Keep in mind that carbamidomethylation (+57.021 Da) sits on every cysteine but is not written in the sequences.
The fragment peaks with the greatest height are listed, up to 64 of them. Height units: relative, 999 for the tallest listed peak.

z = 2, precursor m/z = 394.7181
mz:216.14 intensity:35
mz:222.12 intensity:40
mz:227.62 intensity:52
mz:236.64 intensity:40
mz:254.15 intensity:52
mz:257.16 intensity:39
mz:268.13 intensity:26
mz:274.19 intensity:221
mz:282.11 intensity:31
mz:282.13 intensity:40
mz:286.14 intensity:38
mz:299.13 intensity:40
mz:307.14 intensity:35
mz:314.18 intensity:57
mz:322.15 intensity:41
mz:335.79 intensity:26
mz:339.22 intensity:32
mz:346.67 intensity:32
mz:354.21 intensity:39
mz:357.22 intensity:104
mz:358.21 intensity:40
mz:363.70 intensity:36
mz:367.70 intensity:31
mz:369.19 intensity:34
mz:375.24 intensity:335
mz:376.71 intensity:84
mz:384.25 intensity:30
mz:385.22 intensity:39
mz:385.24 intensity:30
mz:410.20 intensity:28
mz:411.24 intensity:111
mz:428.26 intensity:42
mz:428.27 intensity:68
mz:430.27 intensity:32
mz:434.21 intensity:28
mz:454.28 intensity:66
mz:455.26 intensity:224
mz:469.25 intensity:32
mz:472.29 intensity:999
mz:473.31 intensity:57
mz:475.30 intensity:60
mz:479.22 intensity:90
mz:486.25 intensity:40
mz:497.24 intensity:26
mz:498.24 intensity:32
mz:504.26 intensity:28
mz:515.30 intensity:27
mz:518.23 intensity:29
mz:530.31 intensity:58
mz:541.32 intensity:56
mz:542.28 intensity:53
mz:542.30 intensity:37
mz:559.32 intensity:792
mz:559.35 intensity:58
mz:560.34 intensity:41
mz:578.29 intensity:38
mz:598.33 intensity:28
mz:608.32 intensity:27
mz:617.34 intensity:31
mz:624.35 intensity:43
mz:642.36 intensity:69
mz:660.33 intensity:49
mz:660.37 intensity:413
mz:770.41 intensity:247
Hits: {"QTSPTVR": "high, 99%"}
Molecular formula: C32H57N11O12
Calculated mass: 787.4188 Da
Error: +3.6 ppm
Share of listed intensity explained: 59%
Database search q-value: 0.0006
Taxon: Caulobacter vibrioides
Measured neutral mass: 787.422 Da
Order not fixed by the main ion series: V6-R7
Ions assigned: 236.64 -> y4++; 257.16 -> y2-NH3; 274.19 -> y2; 299.13 -> b3-H2O; 357.22 -> y3-H2O; 358.21 -> y3-NH3; 375.24 -> y3; 454.28 -> y4-H2O; 455.26 -> y4-NH3; 472.29 -> y4; 559.32 -> y5; 642.36 -> y6-H2O; 660.37 -> y6

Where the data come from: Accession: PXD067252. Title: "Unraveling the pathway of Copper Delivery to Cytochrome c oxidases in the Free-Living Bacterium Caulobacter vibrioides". Taxon: Caulobacter vibrioides NA1000. The sample: strain: NA1000; material: whole cells. Cleaved with trypsin. Run on timsTOF Pro.